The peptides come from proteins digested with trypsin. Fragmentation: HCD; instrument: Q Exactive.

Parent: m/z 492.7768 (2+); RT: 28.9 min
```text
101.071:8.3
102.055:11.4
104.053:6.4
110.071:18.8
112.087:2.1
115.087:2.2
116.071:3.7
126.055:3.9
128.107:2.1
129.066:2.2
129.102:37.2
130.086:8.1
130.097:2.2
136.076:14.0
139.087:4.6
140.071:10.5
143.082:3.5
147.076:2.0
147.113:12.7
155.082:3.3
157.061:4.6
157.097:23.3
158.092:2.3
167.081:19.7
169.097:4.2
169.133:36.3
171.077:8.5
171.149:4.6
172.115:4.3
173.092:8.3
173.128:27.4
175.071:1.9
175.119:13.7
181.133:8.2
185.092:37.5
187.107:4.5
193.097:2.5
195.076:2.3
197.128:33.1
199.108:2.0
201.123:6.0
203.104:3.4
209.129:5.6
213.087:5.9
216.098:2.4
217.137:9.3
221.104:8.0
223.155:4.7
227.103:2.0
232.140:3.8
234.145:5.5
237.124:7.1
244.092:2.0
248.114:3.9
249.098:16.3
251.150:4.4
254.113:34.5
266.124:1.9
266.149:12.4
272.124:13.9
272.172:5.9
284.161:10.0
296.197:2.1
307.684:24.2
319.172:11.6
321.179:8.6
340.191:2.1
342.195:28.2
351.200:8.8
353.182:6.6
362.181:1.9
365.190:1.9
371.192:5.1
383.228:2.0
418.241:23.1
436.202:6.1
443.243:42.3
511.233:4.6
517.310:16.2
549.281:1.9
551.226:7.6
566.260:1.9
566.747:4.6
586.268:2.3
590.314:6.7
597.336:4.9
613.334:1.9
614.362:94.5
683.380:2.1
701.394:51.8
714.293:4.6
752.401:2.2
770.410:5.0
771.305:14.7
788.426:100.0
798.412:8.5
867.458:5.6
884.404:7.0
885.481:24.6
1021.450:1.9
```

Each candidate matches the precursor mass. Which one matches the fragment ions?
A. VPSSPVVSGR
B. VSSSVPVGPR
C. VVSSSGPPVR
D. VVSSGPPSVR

VPSSPVVSGR (A).

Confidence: almost certain
Fragment matches: {"y_1": 175.12, "y_2": 232.14, "y_3": 319.17, "y_4": 418.24, "y_5": 517.31, "y_6": 614.36, "y_6^2+": 307.68, "y_7": 701.39, "y_7^2+": 351.20, "y_8": 788.43, "y_9": 885.48, "y_9^2+": 443.24, "b_2": 197.13, "b_3": 284.16, "b_4": 371.19, "y_1-NH3": 158.09, "y_6-NH3": 597.34, "y_7-H2O": 683.38, "y_7-H2O^2+": 342.20, "y_8-H2O": 770.41, "b_3-H2O": 266.15, "b_4-H2O": 353.18, "a_2": 169.13, "internal SS-CO": 147.08, "internal SS-H2O": 157.06, "internal PS-CO": 157.10, "internal PS-H2O": 167.08, "internal VS-H2O": 169.10, "internal SS": 175.07, "internal PS": 185.09, "internal VS": 187.11, "internal PSS-H2O": 254.11, "internal PSS": 272.12, "internal PVV": 296.20, "internal SPVV": 383.23, "imm(R-NH3)": 112.09}